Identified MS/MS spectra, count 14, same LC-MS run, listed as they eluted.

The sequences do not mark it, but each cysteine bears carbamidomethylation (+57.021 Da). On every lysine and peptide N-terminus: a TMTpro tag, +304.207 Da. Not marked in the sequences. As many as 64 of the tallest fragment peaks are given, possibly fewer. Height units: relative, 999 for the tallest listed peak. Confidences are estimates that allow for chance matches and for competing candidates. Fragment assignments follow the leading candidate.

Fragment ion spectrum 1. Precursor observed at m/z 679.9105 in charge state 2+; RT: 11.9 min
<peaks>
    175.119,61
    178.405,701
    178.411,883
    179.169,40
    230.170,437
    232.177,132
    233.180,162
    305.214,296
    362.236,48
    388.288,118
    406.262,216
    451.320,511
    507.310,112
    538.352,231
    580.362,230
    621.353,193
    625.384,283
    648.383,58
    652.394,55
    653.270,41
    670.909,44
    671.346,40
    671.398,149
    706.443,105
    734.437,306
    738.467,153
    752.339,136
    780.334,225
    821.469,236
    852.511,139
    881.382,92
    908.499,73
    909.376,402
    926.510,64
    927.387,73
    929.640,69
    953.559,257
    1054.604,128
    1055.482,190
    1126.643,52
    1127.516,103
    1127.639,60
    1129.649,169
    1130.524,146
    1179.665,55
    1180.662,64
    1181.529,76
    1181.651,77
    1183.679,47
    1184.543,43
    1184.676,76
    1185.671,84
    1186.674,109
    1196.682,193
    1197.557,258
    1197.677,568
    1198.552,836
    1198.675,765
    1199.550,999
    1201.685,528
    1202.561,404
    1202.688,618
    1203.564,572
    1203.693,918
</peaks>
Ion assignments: 451.320 = y(1) | 538.352 = y(2) | 625.384 = y(3) | 738.467 = y(4) | 852.511 = y(5) | 953.559 = y(6) | 406.262 = b(1) | 507.310 = b(2) | 621.353 = b(3) | 734.437 = b(4) | 821.469 = b(5) | 908.499 = b(6) | 706.443 = a(4) | 670.909 = precursor-H2O++ | 671.398 = precursor-NH3++ | 305.214 = intact tag
Sequences that fit: {"TTNLSSK": 0.99}

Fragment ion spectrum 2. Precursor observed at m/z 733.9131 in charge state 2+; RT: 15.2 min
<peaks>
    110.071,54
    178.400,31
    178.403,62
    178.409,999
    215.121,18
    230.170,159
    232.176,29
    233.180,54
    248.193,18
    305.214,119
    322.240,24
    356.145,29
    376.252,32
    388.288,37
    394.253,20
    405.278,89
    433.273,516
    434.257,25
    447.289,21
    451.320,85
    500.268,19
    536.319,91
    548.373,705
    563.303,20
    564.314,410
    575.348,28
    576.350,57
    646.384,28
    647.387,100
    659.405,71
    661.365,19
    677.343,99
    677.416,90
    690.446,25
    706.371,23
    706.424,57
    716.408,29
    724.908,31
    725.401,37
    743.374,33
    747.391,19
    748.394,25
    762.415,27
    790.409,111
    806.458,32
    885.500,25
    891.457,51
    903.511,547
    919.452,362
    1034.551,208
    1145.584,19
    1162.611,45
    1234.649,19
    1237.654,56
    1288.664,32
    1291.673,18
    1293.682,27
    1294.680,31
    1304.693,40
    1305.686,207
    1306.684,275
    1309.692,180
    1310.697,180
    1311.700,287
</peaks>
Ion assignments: 451.320 = y(1) | 548.373 = y(2) | 677.416 = y(3) | 806.458 = y(4) | 903.511 = y(5) | 1034.551 = y(6) | 433.273 = b(1) | 564.314 = b(2) | 661.365 = b(3) | 790.409 = b(4) | 919.452 = b(5) | 659.405 = y(3)-H2O | 885.500 = y(5)-H2O | 405.278 = a(1) | 536.319 = a(2) | 762.415 = a(4) | 891.457 = a(5) | 724.908 = precursor-H2O++ | 725.401 = precursor-NH3++ | 356.145 = internal-PEE | 305.214 = intact tag
Sequences that fit: {"QMPEEPK": 0.99}

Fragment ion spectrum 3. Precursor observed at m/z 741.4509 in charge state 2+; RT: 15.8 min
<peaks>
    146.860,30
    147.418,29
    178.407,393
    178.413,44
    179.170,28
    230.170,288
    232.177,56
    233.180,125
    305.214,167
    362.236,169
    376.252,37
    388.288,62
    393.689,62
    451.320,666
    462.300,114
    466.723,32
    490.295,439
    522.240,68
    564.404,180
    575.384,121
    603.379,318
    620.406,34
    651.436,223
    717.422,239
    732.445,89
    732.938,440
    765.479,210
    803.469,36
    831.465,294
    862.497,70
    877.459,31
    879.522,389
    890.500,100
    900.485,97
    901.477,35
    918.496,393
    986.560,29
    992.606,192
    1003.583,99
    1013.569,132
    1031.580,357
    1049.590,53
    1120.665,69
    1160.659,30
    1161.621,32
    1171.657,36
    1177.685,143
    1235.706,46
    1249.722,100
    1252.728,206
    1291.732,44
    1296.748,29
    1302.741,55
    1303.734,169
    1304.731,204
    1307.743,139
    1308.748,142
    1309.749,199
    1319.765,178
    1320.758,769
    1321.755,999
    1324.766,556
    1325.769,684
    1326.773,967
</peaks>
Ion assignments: 451.320 = y(1) | 564.404 = y(2) | 651.436 = y(3) | 765.479 = y(4) | 879.522 = y(5) | 992.606 = y(6) | 1120.665 = y(7) | 362.236 = b(1) | 490.295 = b(2) | 603.379 = b(3) | 717.422 = b(4) | 831.465 = b(5) | 918.496 = b(6) | 1031.580 = b(7) | 862.497 = y(5)-NH3 | 900.485 = b(6)-H2O | 901.477 = b(6)-NH3 | 1013.569 = b(7)-H2O | 462.300 = a(2) | 575.384 = a(3) | 803.469 = a(5) | 890.500 = a(6) | 1003.583 = a(7) | 732.445 = precursor-H2O++ | 732.938 = precursor-NH3++ | 305.214 = intact tag
Sequences that fit: {"GQINNSIK": 0.99}

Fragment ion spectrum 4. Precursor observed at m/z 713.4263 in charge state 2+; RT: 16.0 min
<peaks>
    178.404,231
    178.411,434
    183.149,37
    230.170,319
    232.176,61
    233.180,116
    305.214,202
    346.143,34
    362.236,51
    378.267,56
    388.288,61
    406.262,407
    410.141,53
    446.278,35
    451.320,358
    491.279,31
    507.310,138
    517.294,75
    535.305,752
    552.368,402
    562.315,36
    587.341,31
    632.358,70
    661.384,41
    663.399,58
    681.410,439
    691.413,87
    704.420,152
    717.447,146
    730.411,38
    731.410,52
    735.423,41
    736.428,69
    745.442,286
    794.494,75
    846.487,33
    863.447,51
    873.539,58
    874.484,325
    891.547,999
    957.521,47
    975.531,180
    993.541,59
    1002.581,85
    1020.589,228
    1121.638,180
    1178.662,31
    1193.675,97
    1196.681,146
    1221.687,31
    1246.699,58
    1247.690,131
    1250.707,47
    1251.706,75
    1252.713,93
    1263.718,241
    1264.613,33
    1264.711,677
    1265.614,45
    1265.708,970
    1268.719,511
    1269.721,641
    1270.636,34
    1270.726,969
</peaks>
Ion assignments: 451.320 = y(1) | 552.368 = y(2) | 681.410 = y(3) | 794.494 = y(4) | 891.547 = y(5) | 446.278 = y(5)++ | 1020.589 = y(6) | 406.262 = b(1) | 535.305 = b(2) | 632.358 = b(3) | 745.442 = b(4) | 874.484 = b(5) | 975.531 = b(6) | 663.399 = y(3)-H2O | 873.539 = y(5)-H2O | 1002.581 = y(6)-H2O | 517.294 = b(2)-H2O | 957.521 = b(6)-H2O | 378.267 = a(1) | 507.310 = a(2) | 717.447 = a(4) | 846.487 = a(5) | 704.420 = precursor-H2O++ | 305.214 = intact tag
Sequences that fit: {"TEPIETK": 0.99}

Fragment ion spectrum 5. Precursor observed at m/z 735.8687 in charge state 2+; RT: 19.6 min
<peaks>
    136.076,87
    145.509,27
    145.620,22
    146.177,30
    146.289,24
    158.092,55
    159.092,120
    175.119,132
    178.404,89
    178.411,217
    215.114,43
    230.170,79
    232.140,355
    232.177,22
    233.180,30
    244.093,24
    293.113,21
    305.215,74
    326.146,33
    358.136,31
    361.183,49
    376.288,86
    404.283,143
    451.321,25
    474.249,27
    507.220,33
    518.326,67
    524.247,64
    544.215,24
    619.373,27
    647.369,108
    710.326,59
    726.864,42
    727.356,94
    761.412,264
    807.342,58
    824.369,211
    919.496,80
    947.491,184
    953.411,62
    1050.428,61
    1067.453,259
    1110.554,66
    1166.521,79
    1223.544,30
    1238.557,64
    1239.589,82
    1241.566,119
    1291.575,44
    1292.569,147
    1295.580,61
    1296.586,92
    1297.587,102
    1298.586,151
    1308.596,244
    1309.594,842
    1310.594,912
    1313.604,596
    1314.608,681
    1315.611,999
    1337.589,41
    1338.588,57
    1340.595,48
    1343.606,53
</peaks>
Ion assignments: 175.119 = y(1) | 232.140 = y(2) | 361.183 = y(3) | 524.247 = y(4) | 710.326 = y(5) | 824.369 = y(6) | 953.411 = y(7) | 1067.453 = y(8) | 404.283 = b(1) | 518.326 = b(2) | 647.369 = b(3) | 761.412 = b(4) | 947.491 = b(5) | 1110.554 = b(6) | 1239.589 = b(7) | 158.092 = y(1)-NH3 | 215.114 = y(2)-NH3 | 507.220 = y(4)-NH3 | 807.342 = y(6)-NH3 | 1050.428 = y(8)-NH3 | 376.288 = a(1) | 619.373 = a(3) | 919.496 = a(5) | 726.864 = precursor-H2O++ | 727.356 = precursor-NH3++ | 358.136 = internal-NEN | 544.215 = internal-NENW | 136.076 = immonium Y | 159.092 = immonium W | 305.215 = intact tag
Sequences that fit: {"VNENWYEGR": 0.99}

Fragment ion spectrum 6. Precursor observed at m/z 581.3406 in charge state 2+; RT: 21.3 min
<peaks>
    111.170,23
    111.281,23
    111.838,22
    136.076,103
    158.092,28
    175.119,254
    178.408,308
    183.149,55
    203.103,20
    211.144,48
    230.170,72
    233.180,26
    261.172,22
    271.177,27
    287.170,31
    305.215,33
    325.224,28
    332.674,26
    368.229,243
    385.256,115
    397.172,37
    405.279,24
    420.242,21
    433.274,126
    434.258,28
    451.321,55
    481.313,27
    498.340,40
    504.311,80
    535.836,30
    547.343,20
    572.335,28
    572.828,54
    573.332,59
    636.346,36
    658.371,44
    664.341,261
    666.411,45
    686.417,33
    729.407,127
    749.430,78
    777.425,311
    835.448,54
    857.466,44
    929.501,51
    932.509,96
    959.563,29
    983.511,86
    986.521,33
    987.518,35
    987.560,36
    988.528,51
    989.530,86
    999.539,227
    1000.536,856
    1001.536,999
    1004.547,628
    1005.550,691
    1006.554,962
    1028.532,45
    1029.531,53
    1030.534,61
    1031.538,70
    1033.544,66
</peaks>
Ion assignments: 175.119 = y(1) | 385.256 = y(3) | 498.340 = y(4) | 658.371 = y(5) | 729.407 = y(6) | 433.274 = b(1) | 504.311 = b(2) | 664.341 = b(3) | 777.425 = b(4) | 987.560 = b(6) | 158.092 = y(1)-NH3 | 271.177 = y(2)-NH3 | 368.229 = y(3)-NH3 | 481.313 = y(4)-NH3 | 405.279 = a(1) | 636.346 = a(3) | 749.430 = a(4) | 959.563 = a(6) | 572.335 = precursor-H2O++ | 572.828 = precursor-NH3++ | 305.215 = intact tag | 573.332 = precursor-NH3++ iso1
Sequences that fit: {"QACLPLR": 0.99}

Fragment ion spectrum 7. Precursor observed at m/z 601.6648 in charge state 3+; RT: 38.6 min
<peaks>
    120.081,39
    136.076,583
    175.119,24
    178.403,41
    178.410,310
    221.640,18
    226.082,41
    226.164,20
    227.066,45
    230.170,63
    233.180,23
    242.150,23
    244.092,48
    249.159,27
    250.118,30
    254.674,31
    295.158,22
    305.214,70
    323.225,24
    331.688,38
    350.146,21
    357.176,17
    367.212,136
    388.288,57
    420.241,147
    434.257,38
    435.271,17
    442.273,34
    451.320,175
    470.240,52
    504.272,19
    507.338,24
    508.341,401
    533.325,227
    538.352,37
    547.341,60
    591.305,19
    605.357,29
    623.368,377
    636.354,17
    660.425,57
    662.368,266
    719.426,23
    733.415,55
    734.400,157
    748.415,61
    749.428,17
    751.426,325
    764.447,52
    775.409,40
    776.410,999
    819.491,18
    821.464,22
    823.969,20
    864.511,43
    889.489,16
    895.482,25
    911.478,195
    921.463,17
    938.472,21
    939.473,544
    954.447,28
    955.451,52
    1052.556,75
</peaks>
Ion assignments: 451.320 = y(1) | 226.164 = y(1)++ | 508.341 = y(2) | 254.674 = y(2)++ | 623.368 = y(3) | 751.426 = y(4) | 864.511 = y(5) | 420.241 = b(1) | 533.325 = b(2) | 662.368 = b(3) | 776.410 = b(4) | 939.473 = b(5) | 1052.556 = b(6) | 605.357 = y(3)-H2O | 733.415 = y(4)-H2O | 734.400 = y(4)-NH3 | 367.212 = y(4)-H2O++ | 921.463 = b(5)-H2O | 748.415 = a(4) | 911.478 = a(5) | 226.082 = internal-EN-H2O | 242.150 = internal-IQ | 244.092 = internal-EN | 357.176 = internal-IEN | 136.076 = immonium Y | 305.214 = intact tag
Sequences that fit: {"DIENYIQDGK": 0.99}

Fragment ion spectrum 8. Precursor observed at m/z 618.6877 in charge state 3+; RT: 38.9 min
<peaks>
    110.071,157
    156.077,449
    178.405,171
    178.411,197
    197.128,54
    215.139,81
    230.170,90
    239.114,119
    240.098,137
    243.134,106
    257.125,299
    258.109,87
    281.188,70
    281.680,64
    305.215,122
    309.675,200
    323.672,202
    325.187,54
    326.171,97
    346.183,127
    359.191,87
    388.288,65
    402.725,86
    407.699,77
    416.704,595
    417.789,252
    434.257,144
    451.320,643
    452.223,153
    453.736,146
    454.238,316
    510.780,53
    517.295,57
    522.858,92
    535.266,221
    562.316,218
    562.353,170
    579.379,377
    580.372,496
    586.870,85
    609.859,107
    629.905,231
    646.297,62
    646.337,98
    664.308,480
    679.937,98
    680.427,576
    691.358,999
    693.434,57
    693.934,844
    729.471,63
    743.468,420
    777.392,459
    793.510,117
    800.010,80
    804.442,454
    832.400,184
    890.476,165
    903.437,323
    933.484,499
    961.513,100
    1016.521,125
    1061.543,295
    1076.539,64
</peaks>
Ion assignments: 451.320 = y(1) | 579.379 = y(2) | 680.427 = y(3) | 793.510 = y(4) | 434.257 = b(1) | 562.316 = b(2) | 691.358 = b(3) | 804.442 = b(4) | 933.484 = b(5) | 1061.543 = b(6) | 562.353 = y(2)-NH3 | 281.680 = y(2)-NH3++ | 517.295 = y(6)-NH3++ | 305.215 = intact tag
Sequences that fit: {"EQELEQLTQK": 0.99}

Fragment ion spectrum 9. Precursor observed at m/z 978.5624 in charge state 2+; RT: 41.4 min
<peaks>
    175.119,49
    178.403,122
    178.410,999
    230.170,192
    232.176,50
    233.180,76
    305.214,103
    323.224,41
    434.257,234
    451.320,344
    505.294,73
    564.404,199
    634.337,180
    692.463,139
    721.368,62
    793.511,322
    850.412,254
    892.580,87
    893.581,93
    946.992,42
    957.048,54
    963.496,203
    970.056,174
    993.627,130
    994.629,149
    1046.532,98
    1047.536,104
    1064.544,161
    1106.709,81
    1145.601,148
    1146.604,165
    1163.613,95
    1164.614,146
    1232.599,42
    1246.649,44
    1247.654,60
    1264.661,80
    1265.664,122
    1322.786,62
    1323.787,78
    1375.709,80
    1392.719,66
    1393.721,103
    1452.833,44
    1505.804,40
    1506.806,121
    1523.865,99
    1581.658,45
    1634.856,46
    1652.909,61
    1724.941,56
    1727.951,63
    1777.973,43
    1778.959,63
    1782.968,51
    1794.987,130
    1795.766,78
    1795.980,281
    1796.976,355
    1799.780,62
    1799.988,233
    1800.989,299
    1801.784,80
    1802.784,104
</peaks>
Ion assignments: 451.320 = y(1) | 564.404 = y(2) | 692.463 = y(3) | 793.511 = y(4) | 892.580 = y(5) | 993.627 = y(6) | 1106.709 = y(7) | 1322.786 = y(9) | 434.257 = b(1) | 505.294 = b(2) | 634.337 = b(3) | 721.368 = b(4) | 850.412 = b(5) | 963.496 = b(6) | 1064.544 = b(7) | 1163.613 = b(8) | 1264.661 = b(9) | 1392.719 = b(10) | 1505.804 = b(11) | 1046.532 = b(7)-H2O | 1145.601 = b(8)-H2O | 1246.649 = b(9)-H2O | 970.056 = precursor-NH3++ | 305.214 = intact tag | 893.581 = y(5) iso1 | 994.629 = y(6) iso1 | 1047.536 = b(7)-H2O iso1 | 1146.604 = b(8)-H2O iso1 | 1247.654 = b(9)-H2O iso1 | 1265.664 = b(9) iso1 | 1323.787 = y(9) iso1 | 1393.721 = b(10) iso1
Sequences that fit: {"EAESELTVTQLK": 0.99}

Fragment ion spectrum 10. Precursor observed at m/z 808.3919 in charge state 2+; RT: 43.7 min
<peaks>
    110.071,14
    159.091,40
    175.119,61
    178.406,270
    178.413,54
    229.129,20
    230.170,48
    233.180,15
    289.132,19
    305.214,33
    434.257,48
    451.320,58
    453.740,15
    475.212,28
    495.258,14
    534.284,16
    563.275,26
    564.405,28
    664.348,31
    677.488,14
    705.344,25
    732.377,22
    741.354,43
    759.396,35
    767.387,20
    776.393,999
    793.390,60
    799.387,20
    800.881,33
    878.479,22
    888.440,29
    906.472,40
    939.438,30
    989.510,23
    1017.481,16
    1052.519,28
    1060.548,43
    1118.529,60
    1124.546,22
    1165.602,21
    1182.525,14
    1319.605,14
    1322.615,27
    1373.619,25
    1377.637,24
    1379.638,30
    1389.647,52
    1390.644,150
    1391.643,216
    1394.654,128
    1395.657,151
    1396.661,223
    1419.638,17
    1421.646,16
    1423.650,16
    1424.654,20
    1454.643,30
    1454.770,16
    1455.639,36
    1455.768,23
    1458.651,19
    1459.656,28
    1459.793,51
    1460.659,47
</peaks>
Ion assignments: 175.119 = y(1) | 563.275 = y(4) | 1182.525 = y(9) | 434.257 = b(1) | 664.348 = b(3) | 793.390 = b(4) | 906.472 = b(5) | 1124.546 = b(7) | 289.132 = y(2)-NH3 | 475.212 = y(3)-NH3 | 759.396 = y(6)-CH4SO | 888.440 = y(7)-CH4SO | 1017.481 = y(8)-CH4SO | 1118.529 = y(9)-CH4SO | 989.510 = b(6)-CH4SO | 1060.548 = b(7)-CH4SO | 1423.650 = b(9)-H2O | 878.479 = a(5) | 776.393 = precursor-CH4SO++ | 799.387 = precursor-H2O++ | 159.091 = immonium W | 305.214 = intact tag | 1424.654 = b(9)-H2O iso1
Sequences that fit: {"ETEELM[Oxidation]AWMR": 0.90}

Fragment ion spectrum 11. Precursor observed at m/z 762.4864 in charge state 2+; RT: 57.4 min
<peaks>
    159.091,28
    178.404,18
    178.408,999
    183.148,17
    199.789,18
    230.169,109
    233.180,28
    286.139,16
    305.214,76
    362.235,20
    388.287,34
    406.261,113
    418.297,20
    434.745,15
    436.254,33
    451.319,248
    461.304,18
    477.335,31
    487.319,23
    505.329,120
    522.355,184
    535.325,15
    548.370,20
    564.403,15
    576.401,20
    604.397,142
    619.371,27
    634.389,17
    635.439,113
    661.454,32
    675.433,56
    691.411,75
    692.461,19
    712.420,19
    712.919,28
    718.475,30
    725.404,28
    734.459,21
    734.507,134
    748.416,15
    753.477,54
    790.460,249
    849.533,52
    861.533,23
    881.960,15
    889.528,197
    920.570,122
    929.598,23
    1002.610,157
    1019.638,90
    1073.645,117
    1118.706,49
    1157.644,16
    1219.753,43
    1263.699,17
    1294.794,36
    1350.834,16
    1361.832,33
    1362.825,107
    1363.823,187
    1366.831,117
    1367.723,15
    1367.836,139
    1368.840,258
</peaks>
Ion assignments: 451.319 = y(1) | 522.355 = y(2) | 635.439 = y(3) | 734.507 = y(4) | 849.533 = y(5) | 920.570 = y(6) | 1019.638 = y(7) | 1118.706 = y(8) | 406.261 = b(1) | 505.329 = b(2) | 604.397 = b(3) | 675.433 = b(4) | 790.460 = b(5) | 889.528 = b(6) | 1002.610 = b(7) | 1073.645 = b(8) | 487.319 = b(2)-H2O | 477.335 = a(2) | 576.401 = a(3) | 861.533 = a(6) | 753.477 = precursor-H2O++ | 286.139 = internal-VAD | 305.214 = intact tag
Sequences that fit: {"TVVADVLAK": 0.99}

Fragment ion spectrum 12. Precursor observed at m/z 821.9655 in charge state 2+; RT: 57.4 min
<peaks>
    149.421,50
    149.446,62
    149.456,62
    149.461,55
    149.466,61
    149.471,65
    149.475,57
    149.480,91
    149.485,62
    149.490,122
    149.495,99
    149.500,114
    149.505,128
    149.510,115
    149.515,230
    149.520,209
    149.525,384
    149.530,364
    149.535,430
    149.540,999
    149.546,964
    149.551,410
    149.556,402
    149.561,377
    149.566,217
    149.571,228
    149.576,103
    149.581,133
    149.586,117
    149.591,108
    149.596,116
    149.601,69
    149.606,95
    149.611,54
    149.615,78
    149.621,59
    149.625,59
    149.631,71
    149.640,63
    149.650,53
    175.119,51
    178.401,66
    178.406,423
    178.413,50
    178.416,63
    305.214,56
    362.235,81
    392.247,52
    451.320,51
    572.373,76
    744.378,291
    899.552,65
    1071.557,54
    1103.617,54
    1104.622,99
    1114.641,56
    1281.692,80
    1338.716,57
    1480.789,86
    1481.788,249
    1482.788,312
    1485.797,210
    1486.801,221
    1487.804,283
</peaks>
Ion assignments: 175.119 = y(1) | 744.378 = y(7) | 1071.557 = y(10) | 1281.692 = y(12) | 362.235 = b(1) | 572.373 = b(3) | 899.552 = b(6) | 1114.641 = b(9) | 305.214 = intact tag
Sequences that fit: {"GPILVDTGGPWAR": 0.90}

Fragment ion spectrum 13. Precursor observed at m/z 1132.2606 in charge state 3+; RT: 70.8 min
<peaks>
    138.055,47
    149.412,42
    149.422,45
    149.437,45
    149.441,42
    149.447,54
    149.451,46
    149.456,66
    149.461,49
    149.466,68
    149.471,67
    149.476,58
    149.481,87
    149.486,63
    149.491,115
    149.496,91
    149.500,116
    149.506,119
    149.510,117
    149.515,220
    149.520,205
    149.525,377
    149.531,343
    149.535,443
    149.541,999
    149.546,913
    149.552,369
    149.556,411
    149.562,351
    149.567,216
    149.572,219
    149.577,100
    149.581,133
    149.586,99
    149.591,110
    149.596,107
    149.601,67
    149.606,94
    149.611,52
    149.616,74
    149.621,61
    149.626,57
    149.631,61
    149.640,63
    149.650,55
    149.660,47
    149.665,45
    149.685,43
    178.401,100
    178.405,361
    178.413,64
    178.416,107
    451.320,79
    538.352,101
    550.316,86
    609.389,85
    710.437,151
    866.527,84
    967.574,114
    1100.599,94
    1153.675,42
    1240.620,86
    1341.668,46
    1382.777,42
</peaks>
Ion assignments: 451.320 = y(1) | 538.352 = y(2) | 609.389 = y(3) | 710.437 = y(4) | 866.527 = y(6) | 967.574 = y(7) | 1153.675 = y(9) | 1382.777 = y(11) | 550.316 = b(3) | 1240.620 = b(9) | 1341.668 = b(10)
Sequences that fit: {"GTSPFM[Oxidation]DALTANGTTNIQTSVTGVTASK": 0.90}

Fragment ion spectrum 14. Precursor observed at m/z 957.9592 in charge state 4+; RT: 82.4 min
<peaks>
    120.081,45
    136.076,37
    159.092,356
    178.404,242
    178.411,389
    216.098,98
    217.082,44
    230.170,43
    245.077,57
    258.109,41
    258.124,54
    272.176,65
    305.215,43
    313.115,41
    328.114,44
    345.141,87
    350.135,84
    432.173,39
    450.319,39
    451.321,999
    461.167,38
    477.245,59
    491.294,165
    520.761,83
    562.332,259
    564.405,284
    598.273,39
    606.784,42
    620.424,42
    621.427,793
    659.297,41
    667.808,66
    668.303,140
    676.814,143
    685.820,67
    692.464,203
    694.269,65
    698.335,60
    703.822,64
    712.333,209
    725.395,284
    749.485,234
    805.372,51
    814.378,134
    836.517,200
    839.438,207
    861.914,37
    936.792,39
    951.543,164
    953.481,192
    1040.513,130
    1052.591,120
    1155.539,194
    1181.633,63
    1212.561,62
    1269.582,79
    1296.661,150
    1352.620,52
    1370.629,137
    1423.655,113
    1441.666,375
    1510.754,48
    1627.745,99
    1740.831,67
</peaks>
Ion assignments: 451.321 = y(1) | 564.405 = y(2) | 621.427 = y(3) | 692.464 = y(4) | 749.485 = y(5) | 836.517 = y(6) | 951.543 = y(7) | 1052.591 = y(8) | 1181.633 = y(9) | 1296.661 = y(10) | 1510.754 = y(12) | 491.294 = b(1) | 562.332 = b(2) | 725.395 = b(3) | 839.438 = b(4) | 953.481 = b(5) | 1040.513 = b(6) | 1155.539 = b(7) | 1212.561 = b(8) | 1269.582 = b(9) | 1370.629 = b(10) | 1441.666 = b(11) | 1627.745 = b(12) | 1740.831 = b(13) | 1352.620 = b(10)-H2O | 1423.655 = b(11)-H2O | 216.098 = internal-SQ | 217.082 = internal-ES | 245.077 = internal-DE | 258.109 = internal-QE | 258.124 = internal-AW | 345.141 = internal-SQE | 350.135 = internal-SFD | 432.173 = internal-SQES | 120.081 = immonium F | 136.076 = immonium Y | 159.092 = immonium W | 305.215 = intact tag
Sequences that fit: {"WAYNNSDGGTAWISQESFDVDETDSGAGLK": 0.99}

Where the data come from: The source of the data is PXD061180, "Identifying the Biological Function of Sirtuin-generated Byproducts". The sample was obtained from Homo sapiens. Protein digestion was performed with trypsin. Run on Orbitrap Fusion Lumos, fragmented with HCD.